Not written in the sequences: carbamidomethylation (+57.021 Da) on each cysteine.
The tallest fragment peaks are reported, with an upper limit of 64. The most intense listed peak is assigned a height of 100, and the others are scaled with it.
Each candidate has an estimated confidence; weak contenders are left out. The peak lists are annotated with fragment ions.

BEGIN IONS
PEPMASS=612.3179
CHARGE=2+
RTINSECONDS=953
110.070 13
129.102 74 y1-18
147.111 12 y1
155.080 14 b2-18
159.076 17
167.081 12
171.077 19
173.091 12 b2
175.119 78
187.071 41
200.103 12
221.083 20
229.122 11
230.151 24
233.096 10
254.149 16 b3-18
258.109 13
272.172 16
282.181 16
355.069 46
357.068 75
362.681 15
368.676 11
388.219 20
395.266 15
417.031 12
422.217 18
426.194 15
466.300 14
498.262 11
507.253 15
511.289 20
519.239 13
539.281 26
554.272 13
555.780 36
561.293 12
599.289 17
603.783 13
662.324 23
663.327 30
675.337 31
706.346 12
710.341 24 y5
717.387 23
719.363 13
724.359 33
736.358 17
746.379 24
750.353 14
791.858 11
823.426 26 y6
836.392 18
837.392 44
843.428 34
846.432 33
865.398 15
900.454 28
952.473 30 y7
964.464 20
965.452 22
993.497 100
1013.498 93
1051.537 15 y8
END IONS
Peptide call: ATVELYEDRK, probability 90%
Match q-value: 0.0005
Source protein: Protein-serine/threonine kinase (PDK3, A6QLG3)
Species: Bos taurus
Neutral mass: 1222.621 Da
Order not fixed by the main ion series: A1-T2, Y6-R9

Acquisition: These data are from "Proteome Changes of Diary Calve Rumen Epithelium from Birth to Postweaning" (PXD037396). The sample was prepared from Bos taurus. Recorded for this sample: strain: Holstein; material: rumen epithelium. The protein sample was treated with trypsin for digestion. Instrument and fragmentation method: Q Exactive HF, HCD.